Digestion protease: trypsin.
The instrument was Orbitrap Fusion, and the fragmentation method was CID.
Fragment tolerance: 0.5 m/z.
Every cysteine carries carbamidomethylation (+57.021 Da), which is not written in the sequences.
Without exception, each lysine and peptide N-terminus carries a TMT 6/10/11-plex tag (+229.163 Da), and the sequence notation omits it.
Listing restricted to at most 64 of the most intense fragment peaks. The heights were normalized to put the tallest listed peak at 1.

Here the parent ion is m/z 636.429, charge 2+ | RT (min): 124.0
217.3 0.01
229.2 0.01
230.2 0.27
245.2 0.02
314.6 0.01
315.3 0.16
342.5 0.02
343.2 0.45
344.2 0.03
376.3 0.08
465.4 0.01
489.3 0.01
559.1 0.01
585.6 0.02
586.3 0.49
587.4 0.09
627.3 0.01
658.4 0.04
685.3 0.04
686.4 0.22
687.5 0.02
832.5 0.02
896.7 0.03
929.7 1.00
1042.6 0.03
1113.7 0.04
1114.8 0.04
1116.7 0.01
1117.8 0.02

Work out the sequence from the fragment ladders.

Precursor m/z = 636.429, charge = 2+, neutral mass = 1270.843 Da.

With water plus a proton (19.018) as the starting point, the y ladder from the C-terminus reads:
y1 376.3: +357.3 = K(+229.16)
y2 489.3: +113.0 = L/I
y3 586.3: +97.0 = P
y4 685.3: +99.0 = V
y5 832.5: +147.2 = F
y6 929.7: +97.2 = P
Step from the last y ion to MH+: 342.2 = L/I with the terminal +229.16

b ions, from the N-terminus, starting at a proton (1.007):
b1 343.2: +342.2 = L/I with the terminal +229.16
b 686.4: +343.2 = an unassigned stretch
b 896.7: +210.3 = a gap (could be L/I + P, in either order)
MH+ less water exceeds the last b ion by 357.1, corresponding to K(+229.16)

Peptide matched to the spectrum: LPFVPIK, computed mass 1270.842 Da. These steps cannot tell L from I.

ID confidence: 0.99
Annotated peaks: {"315.3": "a1", "343.2": "b1", "376.3": "y1", "489.3": "y2", "586.3": "y3", "658.4": "a4", "685.3": "y4", "686.4": "b4", "687.5": "b4+i", "832.5": "y5", "896.7": "b6", "929.7": "y6"}